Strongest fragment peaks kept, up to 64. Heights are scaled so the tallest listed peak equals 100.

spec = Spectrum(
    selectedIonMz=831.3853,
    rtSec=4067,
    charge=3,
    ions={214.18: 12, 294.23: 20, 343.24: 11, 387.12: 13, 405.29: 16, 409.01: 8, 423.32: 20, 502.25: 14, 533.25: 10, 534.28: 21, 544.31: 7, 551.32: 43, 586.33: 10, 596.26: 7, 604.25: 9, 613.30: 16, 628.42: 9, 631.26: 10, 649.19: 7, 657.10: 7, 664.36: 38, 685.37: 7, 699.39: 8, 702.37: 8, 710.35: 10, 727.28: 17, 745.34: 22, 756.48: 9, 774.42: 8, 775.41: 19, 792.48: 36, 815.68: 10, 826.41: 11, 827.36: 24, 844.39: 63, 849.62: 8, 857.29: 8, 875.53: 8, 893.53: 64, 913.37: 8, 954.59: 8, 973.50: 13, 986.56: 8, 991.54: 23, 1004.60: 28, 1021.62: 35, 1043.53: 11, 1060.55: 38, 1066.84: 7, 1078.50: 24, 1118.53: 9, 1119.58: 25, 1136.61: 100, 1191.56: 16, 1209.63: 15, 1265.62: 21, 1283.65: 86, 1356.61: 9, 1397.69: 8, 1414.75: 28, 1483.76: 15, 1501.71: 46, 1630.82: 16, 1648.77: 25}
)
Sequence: AAAEGGSSNVFSMFDQTQIQEFK
Chance of being right: 0.99
PTMs: none
Formula: C108H162N28O38S
Mass error: +0.6 ppm
Share of listed intensity explained: 85%
Bonds covered: 17 of 22
Source protein: Myosin regulatory light chain 11 (MYL11, A0A6J0V8L8)
Taxon: Pogona vitticeps
Residues the ladder does not order: G5-S7, F22-K23
Assigned peaks:
- 1136.61: y9
- 1283.65: y10
- 893.53: y7
- 844.39: b10
- 1501.71: y12
- 551.32: y4
- 664.36: y5
- 1060.55: b12-18
- 792.48: y6
- 1021.62: y8
- 1004.60: y8-17
- 1414.75: y11
- 1648.77: y13
- 1119.58: y9-17
- 1078.50: b12
- 827.36: b10-17
- 991.54: b11
- 745.34: b9
- 534.28: y4-17
- 1265.62: y10-18
- 423.32: y3
- 294.23: y2
- 775.41: y6-17
- 727.28: b9-18 or b15-18^2
- 1191.56: b13-18
- 405.29: y3-18
- 1630.82: y13-18
- 613.30: b8-18
- 1209.63: b13
- 1483.76: y12-18
- 973.50: b11-18
- 214.18: b3
- 826.41: b10-18
- 343.24: b4
- 631.26: b8
- 533.25: y4-18
- 1118.53: y9-18
- 1356.61: b14
- 875.53: y7-18
- 1397.69: y11-17
- 774.42: y6-18
- 544.31: b7
- 596.26: b13-18^2

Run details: In terms of species, the sample is from Pogona vitticeps. Digestion: trypsin. Source instrument: Orbitrap Fusion Lumos. Expect fragment mass errors of up to 0.5 m/z.